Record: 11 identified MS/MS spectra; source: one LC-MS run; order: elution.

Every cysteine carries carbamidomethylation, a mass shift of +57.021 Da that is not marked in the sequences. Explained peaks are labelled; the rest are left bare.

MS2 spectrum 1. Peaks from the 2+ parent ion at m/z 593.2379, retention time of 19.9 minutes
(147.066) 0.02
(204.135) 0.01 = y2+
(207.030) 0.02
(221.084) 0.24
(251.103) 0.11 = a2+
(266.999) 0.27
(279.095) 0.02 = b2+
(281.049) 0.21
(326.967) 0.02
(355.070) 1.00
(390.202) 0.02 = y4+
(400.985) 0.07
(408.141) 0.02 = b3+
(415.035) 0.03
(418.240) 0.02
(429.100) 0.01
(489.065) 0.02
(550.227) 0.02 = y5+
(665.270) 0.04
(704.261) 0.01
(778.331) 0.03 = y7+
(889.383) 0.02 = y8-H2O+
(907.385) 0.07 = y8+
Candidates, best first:
* DYEIDCGEGK | 90%
Modified residues: only the fixed ones | Bonds covered: 5 of 9 | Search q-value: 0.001 | Protein: Poly(U)-specific endoribonuclease-B (LOC101494319, A0A1S2YS37) | Neutral mass: 1184.461 Da

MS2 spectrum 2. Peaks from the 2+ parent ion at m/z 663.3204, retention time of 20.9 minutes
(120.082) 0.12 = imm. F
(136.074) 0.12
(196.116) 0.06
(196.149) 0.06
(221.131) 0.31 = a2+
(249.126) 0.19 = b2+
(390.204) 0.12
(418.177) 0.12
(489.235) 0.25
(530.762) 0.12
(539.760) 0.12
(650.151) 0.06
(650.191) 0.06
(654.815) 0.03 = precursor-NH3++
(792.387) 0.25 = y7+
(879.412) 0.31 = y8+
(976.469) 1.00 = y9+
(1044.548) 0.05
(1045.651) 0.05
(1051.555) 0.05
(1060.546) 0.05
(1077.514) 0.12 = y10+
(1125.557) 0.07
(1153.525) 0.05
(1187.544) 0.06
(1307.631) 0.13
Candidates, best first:
* TFTPSSNEISSR | 90%
Modified residues: none | Bonds covered: 4 of 11 | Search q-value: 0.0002 | Protein: Conserved oligomeric Golgi complex subunit 1 (LOC101511758, A0A1S2XXW0) | Neutral mass: 1324.626 Da

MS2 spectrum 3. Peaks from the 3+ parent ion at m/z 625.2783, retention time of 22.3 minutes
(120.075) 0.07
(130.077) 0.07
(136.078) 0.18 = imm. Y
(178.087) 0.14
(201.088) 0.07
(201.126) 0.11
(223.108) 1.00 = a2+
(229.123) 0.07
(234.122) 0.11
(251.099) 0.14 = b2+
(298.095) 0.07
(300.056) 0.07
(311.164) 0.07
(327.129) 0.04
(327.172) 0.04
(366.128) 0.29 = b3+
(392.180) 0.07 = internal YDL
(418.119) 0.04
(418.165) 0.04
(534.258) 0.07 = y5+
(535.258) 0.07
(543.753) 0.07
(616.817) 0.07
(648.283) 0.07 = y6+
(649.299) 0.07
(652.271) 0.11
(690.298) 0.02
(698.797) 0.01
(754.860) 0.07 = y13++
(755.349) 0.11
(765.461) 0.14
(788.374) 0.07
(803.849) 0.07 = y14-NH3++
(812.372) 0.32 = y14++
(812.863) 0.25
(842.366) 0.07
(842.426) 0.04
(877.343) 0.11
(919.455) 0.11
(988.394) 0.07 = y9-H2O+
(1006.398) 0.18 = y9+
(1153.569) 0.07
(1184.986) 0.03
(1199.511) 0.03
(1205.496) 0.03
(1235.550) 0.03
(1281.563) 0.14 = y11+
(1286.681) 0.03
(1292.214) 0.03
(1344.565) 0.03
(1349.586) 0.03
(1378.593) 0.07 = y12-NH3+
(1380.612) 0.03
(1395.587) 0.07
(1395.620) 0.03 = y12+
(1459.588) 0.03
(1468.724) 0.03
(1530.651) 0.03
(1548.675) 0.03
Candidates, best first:
* SYDLNFKEDNNDGSQK | 90%
Modified residues: none | Bonds covered: 7 of 15 | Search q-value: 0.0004 | Protein: phosphopyruvate hydratase (LOC101497047, A0A3Q7XWI9) | Neutral mass: 1872.813 Da

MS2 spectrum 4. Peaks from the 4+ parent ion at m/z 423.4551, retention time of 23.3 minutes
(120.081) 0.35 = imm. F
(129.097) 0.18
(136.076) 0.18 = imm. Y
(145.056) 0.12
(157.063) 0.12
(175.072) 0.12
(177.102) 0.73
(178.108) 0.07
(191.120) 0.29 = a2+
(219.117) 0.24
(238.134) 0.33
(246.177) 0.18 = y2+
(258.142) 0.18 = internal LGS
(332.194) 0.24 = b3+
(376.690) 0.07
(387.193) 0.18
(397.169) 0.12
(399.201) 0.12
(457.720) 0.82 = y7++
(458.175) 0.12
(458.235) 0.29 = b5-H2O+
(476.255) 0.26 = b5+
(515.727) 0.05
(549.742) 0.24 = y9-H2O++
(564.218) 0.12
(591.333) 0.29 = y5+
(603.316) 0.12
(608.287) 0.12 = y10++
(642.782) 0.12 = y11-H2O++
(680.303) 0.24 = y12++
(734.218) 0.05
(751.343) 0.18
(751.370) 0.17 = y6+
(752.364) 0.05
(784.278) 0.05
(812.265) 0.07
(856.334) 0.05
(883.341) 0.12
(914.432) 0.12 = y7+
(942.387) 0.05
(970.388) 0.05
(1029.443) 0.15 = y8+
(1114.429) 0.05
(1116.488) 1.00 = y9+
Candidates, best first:
* AFLGSVSDYCAHHVK | 99%
Modified residues: only the fixed ones | Bonds covered: 8 of 14 | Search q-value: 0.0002 | Protein: Universal stress protein A-like protein isoform X1 (LOC101491895, A0A1S3EBM6) | Neutral mass: 1689.791 Da

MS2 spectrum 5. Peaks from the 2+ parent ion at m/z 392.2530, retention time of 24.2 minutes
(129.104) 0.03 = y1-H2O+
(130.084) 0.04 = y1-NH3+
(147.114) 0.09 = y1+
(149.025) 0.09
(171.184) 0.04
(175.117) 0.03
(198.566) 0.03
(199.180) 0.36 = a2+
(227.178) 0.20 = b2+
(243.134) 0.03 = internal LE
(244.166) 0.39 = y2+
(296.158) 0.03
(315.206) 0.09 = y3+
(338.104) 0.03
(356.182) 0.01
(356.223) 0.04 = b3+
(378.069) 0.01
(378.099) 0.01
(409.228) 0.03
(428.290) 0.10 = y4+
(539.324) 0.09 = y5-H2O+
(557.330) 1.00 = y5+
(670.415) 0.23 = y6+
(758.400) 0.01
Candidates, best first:
* LLELAPK | 99%
Modified residues: none | Bonds covered: 6 of 6 | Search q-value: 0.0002 | Protein: D-amino-acid transaminase, chloroplastic-like (LOC101500588, A0A1S2XHW4) | Neutral mass: 782.491 Da

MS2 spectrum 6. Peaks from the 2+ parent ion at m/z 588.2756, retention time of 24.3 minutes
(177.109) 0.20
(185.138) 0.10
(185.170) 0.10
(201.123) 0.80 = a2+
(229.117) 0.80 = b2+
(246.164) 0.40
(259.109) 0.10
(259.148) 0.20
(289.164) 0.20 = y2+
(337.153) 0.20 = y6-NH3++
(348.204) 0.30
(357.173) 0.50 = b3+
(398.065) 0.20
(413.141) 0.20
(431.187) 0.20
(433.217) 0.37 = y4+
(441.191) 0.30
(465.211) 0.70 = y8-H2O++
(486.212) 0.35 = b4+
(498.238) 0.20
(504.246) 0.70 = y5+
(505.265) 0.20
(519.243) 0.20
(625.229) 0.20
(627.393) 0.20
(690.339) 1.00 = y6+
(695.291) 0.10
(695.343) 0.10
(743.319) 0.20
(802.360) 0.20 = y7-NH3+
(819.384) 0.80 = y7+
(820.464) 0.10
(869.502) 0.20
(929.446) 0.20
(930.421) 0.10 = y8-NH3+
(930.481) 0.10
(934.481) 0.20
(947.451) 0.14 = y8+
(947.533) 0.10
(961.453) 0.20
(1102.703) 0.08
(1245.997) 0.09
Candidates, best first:
* DLQEWAGSNR | 99%
Modified residues: none | Bonds covered: 6 of 9 | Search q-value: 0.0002 | Protein: Pyrroline-5-carboxylate reductase (LOC101508633, A0A1S2XRJ5) | Neutral mass: 1174.537 Da

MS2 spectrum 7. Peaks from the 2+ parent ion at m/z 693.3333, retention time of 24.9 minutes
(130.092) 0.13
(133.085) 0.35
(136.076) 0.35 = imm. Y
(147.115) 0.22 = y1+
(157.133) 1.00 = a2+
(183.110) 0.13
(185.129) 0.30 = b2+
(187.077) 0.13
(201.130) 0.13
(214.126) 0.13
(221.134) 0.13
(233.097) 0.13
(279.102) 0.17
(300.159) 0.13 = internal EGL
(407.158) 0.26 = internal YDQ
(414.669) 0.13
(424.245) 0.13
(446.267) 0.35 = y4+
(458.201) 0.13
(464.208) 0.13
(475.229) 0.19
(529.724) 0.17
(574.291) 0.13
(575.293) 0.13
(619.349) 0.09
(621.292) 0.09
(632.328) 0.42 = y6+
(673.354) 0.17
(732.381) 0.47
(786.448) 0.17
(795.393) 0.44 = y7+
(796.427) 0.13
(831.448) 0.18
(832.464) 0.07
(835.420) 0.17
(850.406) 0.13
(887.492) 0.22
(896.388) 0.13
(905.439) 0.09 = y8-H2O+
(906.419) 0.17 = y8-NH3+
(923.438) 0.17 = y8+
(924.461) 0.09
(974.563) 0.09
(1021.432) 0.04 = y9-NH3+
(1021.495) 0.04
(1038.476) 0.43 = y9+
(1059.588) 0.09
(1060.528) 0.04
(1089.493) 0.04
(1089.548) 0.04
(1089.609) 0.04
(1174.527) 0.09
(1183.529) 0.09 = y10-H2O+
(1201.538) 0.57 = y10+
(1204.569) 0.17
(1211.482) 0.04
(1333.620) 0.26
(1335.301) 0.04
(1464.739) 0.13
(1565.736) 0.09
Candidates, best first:
* AIYDQYGEEGLK | 99%
Modified residues: none | Bonds covered: 7 of 11 | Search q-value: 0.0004 | Neutral mass: 1384.652 Da

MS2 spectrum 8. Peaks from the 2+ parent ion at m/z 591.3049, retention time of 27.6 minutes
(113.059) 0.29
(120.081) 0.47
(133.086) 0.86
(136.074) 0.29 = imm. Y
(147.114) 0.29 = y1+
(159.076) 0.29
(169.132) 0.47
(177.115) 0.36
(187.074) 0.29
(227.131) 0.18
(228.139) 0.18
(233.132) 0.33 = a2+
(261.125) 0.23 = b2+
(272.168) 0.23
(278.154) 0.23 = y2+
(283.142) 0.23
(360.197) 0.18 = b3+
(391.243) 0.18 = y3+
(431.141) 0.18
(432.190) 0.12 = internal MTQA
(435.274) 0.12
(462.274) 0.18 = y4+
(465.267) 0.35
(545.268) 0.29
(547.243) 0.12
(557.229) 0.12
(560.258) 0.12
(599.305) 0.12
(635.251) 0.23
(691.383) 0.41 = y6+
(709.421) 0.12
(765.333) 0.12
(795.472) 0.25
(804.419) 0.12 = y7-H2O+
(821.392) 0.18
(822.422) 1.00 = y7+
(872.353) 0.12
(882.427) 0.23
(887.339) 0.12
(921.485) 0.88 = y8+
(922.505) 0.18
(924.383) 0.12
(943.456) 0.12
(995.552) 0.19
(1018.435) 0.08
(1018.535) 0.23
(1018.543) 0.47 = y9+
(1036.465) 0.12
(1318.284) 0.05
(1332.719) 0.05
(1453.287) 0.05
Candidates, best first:
* YPVMTQALMK | 99%
Modified residues: none | Bonds covered: 8 of 9 | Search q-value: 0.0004 | Protein: Alpha-galactosidase (LOC101503593, A0A1S2XRR9) | Neutral mass: 1180.595 Da

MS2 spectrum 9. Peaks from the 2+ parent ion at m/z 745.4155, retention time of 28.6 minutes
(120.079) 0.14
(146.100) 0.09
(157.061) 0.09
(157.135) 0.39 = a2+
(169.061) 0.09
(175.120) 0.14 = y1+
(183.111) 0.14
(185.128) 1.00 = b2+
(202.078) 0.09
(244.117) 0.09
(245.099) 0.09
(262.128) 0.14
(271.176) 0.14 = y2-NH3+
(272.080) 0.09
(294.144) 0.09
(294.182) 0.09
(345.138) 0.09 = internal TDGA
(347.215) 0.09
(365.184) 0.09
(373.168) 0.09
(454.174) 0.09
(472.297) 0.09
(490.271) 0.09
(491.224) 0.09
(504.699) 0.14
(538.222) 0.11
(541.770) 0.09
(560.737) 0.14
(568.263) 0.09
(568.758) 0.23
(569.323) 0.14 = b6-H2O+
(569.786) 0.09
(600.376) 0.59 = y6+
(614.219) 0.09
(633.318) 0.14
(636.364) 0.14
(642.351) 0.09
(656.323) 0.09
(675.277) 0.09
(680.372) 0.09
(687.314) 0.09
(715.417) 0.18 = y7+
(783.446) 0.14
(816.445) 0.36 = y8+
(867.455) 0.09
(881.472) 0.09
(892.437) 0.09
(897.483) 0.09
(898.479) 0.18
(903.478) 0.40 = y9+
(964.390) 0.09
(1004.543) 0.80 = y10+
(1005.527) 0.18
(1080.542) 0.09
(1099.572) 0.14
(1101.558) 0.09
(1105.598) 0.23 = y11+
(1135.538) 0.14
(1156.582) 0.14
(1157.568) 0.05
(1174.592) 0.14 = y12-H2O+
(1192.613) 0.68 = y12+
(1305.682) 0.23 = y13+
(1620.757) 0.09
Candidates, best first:
* ALLSTTSTDGAAILR | 99%
Modified residues: none | Bonds covered: 9 of 14 | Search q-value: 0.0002 | Protein: HECT-type E3 ubiquitin transferase (LOC101507659, A0A1S2XJW6) | Neutral mass: 1488.816 Da

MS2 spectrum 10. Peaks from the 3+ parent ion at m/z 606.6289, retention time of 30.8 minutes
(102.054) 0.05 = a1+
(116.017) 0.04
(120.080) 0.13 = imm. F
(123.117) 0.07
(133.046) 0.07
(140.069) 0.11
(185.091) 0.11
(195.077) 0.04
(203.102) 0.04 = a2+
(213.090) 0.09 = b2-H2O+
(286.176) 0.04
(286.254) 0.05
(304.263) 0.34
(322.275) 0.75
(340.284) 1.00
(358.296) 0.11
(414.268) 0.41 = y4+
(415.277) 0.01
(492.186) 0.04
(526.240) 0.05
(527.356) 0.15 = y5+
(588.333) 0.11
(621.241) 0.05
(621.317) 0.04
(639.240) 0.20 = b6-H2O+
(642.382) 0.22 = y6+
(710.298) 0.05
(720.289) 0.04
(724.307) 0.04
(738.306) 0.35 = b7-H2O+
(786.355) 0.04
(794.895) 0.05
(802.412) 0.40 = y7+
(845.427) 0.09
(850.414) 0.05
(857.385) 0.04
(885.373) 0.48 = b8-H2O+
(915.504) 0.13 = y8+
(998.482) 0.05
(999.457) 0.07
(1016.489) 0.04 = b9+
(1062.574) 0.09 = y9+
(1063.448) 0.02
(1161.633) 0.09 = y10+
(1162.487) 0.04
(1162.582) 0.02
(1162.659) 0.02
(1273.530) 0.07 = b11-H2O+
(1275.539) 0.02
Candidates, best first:
* ETSDSHVFICDLPGLK | 90%
Modified residues: only the fixed ones | Bonds covered: 7 of 15 | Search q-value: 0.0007 | Protein: Class I heat shock protein-like (LOC101489240, A0A1S2XKC6) | Neutral mass: 1816.865 Da

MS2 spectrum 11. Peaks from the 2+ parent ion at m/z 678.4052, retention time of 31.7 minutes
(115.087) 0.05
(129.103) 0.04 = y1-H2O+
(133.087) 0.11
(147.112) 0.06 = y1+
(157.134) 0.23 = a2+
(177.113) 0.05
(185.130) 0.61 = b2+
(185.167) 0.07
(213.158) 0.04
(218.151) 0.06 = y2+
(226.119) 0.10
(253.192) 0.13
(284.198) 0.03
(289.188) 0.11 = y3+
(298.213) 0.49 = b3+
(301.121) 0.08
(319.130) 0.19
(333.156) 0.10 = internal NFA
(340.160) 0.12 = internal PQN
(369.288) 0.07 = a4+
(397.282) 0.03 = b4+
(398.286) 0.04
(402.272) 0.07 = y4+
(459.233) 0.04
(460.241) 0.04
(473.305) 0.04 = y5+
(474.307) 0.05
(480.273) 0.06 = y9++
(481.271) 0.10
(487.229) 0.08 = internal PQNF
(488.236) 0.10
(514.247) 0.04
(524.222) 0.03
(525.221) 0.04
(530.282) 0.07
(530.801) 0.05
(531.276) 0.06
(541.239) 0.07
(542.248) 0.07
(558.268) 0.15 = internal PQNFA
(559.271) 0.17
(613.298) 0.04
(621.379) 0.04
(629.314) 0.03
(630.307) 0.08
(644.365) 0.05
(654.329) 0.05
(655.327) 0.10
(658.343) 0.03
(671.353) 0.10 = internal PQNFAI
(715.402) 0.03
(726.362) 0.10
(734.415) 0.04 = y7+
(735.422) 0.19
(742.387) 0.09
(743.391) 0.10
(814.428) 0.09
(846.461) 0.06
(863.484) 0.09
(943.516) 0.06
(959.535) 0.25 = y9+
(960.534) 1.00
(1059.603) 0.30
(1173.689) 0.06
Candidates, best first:
* ALIVPQNFAIAAK | 99%
Modified residues: none | Bonds covered: 9 of 12 | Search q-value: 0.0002 | Neutral mass: 1354.796 Da

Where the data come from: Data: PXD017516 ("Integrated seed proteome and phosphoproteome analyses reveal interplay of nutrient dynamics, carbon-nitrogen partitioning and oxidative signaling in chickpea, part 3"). Derived from Cicer arietinum. Phosphoproteome study of chickpea seeds across three sequential developmental phases (nutrient synthesis, accumulation and utilization), spanning the photoheterotrophic developing seed to mature and germinating seeds. TiO2-enriched phosphopeptides from each phase were analysed in triplicate. Experimental condition: material: seed; extract: TiO2 phosphopeptide enrichment. The proteins underwent trypsin digestion. Mass spectrometer: TripleTOF 6600.